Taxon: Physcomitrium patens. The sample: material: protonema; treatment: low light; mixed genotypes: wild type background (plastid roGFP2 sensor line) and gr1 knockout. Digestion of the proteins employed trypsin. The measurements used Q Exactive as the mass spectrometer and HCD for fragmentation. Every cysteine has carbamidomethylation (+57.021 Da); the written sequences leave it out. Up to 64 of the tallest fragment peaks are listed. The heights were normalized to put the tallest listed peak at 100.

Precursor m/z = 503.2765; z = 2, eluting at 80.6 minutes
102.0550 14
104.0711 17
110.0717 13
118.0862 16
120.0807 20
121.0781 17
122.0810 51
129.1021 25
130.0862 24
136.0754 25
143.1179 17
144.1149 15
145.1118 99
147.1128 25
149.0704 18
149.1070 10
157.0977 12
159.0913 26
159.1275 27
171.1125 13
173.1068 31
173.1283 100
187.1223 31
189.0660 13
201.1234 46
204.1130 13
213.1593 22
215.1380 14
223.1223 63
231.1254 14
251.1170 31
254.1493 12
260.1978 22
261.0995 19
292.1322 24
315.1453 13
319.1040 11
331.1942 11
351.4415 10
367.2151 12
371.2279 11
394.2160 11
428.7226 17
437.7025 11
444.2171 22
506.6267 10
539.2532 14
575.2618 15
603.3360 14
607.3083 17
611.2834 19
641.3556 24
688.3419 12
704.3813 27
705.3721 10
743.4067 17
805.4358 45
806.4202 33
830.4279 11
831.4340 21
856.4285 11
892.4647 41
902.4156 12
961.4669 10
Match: LSTTVDELK
Confidence in the match: 0.99
Close rivals: none
Modified residues: none
Precursor mass error: -0.5 ppm
Bonds covered: 6 of 8
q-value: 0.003
Fragment annotation: y1 147.11; y2 260.20; y5 603.34; y6 704.38; y7 805.44; y8 892.46; b2 201.12; y1-H2O 129.10; y1-NH3 130.09; y3-H2O 371.23; y7-H2O 2+ 394.22; a2 173.13; immonium E 102.06